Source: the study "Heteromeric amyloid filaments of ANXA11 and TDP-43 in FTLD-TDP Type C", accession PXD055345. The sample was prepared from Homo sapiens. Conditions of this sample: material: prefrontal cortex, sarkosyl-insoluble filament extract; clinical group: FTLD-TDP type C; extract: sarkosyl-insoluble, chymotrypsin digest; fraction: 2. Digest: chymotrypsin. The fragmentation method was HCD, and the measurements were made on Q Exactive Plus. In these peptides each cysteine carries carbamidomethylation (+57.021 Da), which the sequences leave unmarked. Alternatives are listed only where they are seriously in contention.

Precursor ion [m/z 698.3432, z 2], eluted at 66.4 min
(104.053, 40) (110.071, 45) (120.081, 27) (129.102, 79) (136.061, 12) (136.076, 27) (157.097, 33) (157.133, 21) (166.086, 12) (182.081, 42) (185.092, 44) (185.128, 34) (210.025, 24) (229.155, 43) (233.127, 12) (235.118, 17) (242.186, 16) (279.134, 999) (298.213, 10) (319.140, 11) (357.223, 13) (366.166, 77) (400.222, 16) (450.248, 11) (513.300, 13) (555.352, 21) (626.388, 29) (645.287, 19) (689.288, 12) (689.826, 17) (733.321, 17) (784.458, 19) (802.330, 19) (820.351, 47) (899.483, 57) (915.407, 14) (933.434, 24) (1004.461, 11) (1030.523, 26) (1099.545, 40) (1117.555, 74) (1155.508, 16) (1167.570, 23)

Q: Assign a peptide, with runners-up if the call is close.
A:
#1 LAIKEAASDMSPY - confident

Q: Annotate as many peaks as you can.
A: 104.053 -> immonium M, 136.076 -> immonium Y, 157.097 -> int(SP-CO), 157.133 -> a2, 182.081 -> y1, 185.092 -> int(SP), 185.128 -> b2, 242.186 -> int(IK), 279.134 -> y2, 298.213 -> b3, 366.166 -> y3, 400.222 -> int(KEAA), 450.248 -> b9++, 555.352 -> b5, 626.388 -> b6, 689.826 -> precursor-NH3++, 784.458 -> b8, 899.483 -> b9, 1030.523 -> b10, 1099.545 -> b11-H2O, 1117.555 -> b11

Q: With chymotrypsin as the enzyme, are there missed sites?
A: Uncut after L1; total 1.

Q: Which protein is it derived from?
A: AP-3 complex subunit beta-2 (AP3B2, Q13367), residues 148 to 160.